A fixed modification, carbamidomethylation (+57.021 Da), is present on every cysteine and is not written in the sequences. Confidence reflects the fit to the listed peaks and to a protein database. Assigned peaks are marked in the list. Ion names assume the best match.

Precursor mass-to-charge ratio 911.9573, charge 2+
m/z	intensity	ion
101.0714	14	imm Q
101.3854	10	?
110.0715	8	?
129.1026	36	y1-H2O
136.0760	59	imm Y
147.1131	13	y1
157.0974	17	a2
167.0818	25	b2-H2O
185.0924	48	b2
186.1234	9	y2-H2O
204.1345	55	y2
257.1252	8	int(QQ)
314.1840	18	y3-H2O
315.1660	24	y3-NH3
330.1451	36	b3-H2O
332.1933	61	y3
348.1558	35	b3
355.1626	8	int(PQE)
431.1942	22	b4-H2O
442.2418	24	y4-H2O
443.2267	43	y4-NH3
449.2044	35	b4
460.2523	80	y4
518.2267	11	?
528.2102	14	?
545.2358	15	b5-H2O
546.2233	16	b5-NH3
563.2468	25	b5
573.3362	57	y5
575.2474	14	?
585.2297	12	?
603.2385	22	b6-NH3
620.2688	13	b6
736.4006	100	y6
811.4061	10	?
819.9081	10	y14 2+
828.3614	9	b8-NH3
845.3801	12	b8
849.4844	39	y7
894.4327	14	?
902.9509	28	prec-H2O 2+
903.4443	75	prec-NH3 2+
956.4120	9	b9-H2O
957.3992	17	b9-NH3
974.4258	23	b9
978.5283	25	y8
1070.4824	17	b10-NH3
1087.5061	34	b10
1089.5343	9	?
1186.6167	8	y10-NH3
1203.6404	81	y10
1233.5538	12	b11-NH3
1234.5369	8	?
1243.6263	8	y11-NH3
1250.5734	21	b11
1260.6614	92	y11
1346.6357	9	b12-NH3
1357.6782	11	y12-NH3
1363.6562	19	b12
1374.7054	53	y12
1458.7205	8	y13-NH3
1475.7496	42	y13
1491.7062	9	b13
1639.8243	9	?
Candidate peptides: {"PSYTNGPQEIYIQQGK": "99%"}
Modifications: none
Formula: C81H123N21O27
Theoretical neutral mass: 1821.8897 Da
Precursor error: +5.7 ppm
Cleavages seen: 13 of 15
Precursor neutral mass: 1821.900 Da
Order taken from the database: P1-S2, P7-Q8

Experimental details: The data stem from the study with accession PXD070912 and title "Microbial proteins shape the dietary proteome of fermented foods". The sample was digested using trypsin. Spectra were acquired by HCD fragmentation; the instrument was Orbitrap Exploris 480.